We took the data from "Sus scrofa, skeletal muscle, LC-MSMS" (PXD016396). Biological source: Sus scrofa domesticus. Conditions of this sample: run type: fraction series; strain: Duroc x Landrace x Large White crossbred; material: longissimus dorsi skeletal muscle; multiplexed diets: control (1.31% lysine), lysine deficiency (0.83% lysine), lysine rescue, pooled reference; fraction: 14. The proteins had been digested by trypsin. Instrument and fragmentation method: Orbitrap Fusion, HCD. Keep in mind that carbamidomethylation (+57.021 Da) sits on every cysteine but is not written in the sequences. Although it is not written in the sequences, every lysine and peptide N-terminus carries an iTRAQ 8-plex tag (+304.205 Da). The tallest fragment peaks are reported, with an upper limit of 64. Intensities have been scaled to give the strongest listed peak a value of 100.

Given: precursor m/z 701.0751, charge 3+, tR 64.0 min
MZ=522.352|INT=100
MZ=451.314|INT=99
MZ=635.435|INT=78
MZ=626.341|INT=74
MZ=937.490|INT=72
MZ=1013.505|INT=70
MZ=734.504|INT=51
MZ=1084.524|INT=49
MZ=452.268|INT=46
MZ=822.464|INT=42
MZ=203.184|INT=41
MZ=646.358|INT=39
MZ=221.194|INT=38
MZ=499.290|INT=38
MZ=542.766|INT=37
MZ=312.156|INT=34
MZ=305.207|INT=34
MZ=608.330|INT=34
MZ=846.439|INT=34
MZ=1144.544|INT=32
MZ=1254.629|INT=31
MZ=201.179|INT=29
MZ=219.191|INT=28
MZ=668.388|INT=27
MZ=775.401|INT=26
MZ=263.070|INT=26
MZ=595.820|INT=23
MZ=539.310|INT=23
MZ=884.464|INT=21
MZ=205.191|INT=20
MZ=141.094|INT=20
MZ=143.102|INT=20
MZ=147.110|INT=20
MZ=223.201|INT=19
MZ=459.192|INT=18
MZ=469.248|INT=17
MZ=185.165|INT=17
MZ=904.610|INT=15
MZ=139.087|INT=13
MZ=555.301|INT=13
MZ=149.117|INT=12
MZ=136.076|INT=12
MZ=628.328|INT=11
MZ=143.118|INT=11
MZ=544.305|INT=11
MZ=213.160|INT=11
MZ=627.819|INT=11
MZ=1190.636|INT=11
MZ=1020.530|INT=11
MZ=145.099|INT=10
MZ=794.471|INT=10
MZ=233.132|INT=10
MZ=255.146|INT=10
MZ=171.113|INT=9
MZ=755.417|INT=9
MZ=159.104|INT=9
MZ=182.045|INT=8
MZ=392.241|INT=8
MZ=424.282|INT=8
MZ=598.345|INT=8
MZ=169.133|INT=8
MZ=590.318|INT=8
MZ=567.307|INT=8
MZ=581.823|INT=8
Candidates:
  FSSPVDM(ox)LGIVLAK (confidence 99%)
Mods: oxidation on M7 | Precursor error: -3.8 ppm | Intensity explained: 50% | Cleavages seen: 11 of 13 | Precursor neutral mass: 2100.203 Da | Order not fixed by the main ion series: F1-S2, P4-V5
Ions assigned: 143.118: int. LG-CO, 171.113: int. LG, 185.165: int. IV-CO, 213.160: int. IV, 263.070: int. DM(ox), 312.156: int. PVD, 424.282: a1, 451.314: y1, 459.192: int. PVDM(ox), 522.352: y2, 539.310: b2, 598.345: a3, 608.330: b3-H2O, 626.341: b3, 635.435: y3, 734.504: y4, 794.471: a5, 822.464: b5, 904.610: y6, 937.490: b6, 1020.530: b7-CH4SO, 1084.524: b7, 1190.636: b9-CH4SO, 1254.629: b9